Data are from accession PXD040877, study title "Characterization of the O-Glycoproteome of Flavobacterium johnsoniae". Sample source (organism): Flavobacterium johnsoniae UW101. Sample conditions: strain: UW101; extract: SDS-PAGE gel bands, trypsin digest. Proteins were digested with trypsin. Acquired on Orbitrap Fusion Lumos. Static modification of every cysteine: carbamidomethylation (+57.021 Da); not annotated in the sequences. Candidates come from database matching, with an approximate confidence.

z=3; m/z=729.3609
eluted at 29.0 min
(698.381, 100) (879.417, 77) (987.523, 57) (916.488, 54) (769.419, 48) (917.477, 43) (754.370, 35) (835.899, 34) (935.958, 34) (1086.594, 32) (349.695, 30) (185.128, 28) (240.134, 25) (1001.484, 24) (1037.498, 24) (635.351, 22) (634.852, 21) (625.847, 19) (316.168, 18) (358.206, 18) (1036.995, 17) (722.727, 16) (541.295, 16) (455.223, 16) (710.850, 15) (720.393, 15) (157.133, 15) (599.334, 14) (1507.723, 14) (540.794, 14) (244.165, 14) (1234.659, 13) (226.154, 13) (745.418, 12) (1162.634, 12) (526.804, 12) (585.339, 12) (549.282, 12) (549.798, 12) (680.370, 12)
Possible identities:
1) IAMLSYSSGSSGKGDEVDKVR - strong
Modified residues: none
Cleavages seen: 8 of 20
Protein: Phosphate acetyltransferase (Fjoh_3529, A5FE25)
Measured neutral mass: 2185.061 Da
Order taken from the database: S8-D15, E16-R21
Peaks accounted for:
745.418	y6
710.850	y14^2
1507.723	y15
754.370	y15^2
835.899	y16^2
879.417	y17^2
935.958	y18^2
1001.484	y19^2
1036.995	y20^2
185.128	b2
316.168	b3
157.133	a2
1037.498	y20^2+i